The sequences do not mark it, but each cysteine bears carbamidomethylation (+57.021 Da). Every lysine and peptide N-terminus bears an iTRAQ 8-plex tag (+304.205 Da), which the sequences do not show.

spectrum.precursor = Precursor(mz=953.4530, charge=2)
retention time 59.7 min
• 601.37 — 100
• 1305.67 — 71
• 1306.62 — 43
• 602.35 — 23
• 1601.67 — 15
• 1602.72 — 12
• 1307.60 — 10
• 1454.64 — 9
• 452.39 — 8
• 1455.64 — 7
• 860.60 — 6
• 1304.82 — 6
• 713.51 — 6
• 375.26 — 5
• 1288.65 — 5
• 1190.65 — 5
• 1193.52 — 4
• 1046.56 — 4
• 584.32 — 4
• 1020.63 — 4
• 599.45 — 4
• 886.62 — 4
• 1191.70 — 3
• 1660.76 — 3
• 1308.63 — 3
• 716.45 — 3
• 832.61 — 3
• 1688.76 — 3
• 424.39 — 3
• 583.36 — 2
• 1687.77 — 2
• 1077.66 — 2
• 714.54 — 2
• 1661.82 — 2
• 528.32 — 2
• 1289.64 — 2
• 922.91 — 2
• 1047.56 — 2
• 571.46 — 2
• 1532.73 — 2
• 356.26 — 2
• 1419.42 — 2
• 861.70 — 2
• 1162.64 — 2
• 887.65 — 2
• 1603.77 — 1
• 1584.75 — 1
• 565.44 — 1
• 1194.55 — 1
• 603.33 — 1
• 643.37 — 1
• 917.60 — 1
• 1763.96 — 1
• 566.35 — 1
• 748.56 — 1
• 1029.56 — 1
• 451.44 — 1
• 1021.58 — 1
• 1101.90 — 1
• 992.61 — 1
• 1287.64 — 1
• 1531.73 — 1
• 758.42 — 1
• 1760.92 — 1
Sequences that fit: {"FFNFCGLDPEEAR": "99%"}
Modifications: only the fixed ones | Calculated monoisotopic mass: 1904.9034 Da | Mass error: -6.3 ppm | Bond coverage: 10 of 12 | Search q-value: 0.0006 | Protein match: Family with sequence similarity 110, member A (Fam110a, A0A8I5ZVL3) | Residues: 368-380
Marked peaks: 375.26 is y3; 424.39 is a1; 452.39 is b1; 571.46 is a2; 583.36 is y5-H2O; 584.32 is y5-NH3; 599.45 is b2; 601.37 is y5; 602.35 is y5 isotope; 713.51 is b3; 714.54 is b3 isotope; 716.45 is y6; 832.61 is a4; 860.60 is b4; 861.70 is b4 isotope; 886.62 is y8; 887.65 is y8 isotope; 1020.63 is b5; 1021.58 is b5 isotope; 1046.56 is y9; 1047.56 is y9 isotope; 1077.66 is b6; 1190.65 is b7; 1191.70 is b7 isotope; 1193.52 is y10; 1194.55 is y10 isotope; 1287.64 is b8-H2O; 1288.65 is b8-NH3; 1305.67 is b8; 1306.62 is b8 isotope; 1307.60 is y11; 1308.63 is y11 isotope; 1454.64 is y12; 1455.64 is y12 isotope; 1660.76 is b11; 1661.82 is b11 isotope

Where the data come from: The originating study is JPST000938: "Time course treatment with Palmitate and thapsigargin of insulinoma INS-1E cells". Sample origin: Rattus rattus. Recorded for this sample: material: INS-1E insulinoma cells; strain: INS-1E. Proteins were digested with trypsin. Fragmentation: CID; instrument: LTQ Orbitrap Velos. Fragment m/z values are accurate only to about 0.5.